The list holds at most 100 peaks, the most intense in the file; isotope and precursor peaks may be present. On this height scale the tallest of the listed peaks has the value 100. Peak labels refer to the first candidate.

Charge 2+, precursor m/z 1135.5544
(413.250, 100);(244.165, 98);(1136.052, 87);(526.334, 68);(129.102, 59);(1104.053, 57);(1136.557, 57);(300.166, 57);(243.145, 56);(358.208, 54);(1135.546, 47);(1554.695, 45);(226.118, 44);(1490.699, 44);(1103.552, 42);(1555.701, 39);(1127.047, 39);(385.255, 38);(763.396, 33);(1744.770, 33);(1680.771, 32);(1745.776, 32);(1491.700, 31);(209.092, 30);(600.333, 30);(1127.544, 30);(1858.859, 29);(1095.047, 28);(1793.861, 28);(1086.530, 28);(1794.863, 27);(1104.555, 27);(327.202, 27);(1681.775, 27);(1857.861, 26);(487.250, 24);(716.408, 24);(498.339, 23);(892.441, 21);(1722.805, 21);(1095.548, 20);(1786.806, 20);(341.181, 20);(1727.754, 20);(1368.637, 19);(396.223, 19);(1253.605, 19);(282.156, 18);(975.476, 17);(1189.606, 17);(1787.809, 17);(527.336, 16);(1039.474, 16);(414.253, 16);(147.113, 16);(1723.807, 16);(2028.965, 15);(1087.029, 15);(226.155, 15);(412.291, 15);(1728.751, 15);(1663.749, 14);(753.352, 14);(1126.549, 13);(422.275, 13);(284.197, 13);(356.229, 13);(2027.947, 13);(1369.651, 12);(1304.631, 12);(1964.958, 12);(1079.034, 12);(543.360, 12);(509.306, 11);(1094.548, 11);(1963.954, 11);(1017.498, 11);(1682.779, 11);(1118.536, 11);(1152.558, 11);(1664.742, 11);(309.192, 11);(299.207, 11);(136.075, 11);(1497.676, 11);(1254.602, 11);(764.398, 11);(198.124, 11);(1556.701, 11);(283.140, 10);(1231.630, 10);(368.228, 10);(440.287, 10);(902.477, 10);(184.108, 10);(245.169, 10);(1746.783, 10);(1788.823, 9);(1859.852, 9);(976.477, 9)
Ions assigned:
129.102  y1-H2O
136.075  Imm-Y
147.113  y1
226.118  b2-NH3
226.155  y2-H2O
243.145  b2
244.165  y2
245.169  y2 13C
282.156  b3-H2O
283.140  b3-NH3
284.197  GII internal
299.207  KGI internal
300.166  b3
341.181  y3-NH3
358.208  y3
385.255  a4
396.223  b4-NH3
412.291  KGII internal
413.250  b4
414.253  b4 13C
487.250  y4
498.339  a5
509.306  b5-NH3
526.334  b5
527.336  b5 13C
600.333  y5
716.408  b6
763.396  y6
764.398  y6 13C
892.441  y7
902.477  b8
975.476  y8-CH4SO
976.477  y8-CH4SO 13C
1017.498  b9
1039.474  y8
1103.552  precursor-CH4SO++
1104.053  precursor-CH4SO++ 13C
1104.555  precursor-CH4SO++ 13C2
1118.536  b10
1126.549  precursor-H2O++
1127.047  precursor-NH3++
1127.544  precursor-NH3++ 13C
1135.546  precursor++
1136.052  precursor++ 13C
1136.557  precursor++ 13C2
1152.558  y9
1189.606  y10-CH4SO
1231.630  b11
1253.605  y10
1254.602  y10 13C
1304.631  y11-CH4SO
1368.637  y11
1369.651  y11 13C
1490.699  y13-CH4SO
1491.700  y13-CH4SO 13C
1497.676  y12
1554.695  y13
1555.701  y13 13C
1556.701  y13 13C2
1680.771  y14-CH4SO
1681.775  y14-CH4SO 13C
1682.779  y14-CH4SO 13C2
1727.754  y14-NH3
1728.751  y14-NH3 13C
1744.770  y14
1745.776  y14 13C
1746.783  y14 13C2
1793.861  y15-CH4SO
1794.863  y15-CH4SO 13C
1857.861  y15
1858.859  y15 13C
1859.852  y15 13C2
1963.954  y17-CH4SO
1964.958  y17-CH4SO 13C
2027.947  y17
2028.965  y17 13C
Peptide: NKGIIW[Trp->Kynurenin]GEDTLM[Oxidation]EYLENPK
ID confidence: 90%
Formula: C100H156N24O34S; Monoisotopic mass: 2269.0936 Da; Protein: Cytochrome c (CYCS, P99999); Protein's organism: Homo sapiens; Measured neutral mass: 2269.094 Da; Order not shown by the fragments: N1-K2

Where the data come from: The sample comes from Homo sapiens. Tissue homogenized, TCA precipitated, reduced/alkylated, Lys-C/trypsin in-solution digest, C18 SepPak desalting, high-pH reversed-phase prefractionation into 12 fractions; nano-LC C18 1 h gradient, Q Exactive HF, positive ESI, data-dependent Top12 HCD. Proteolysis: trypsin. Which fragmentation method? HCD.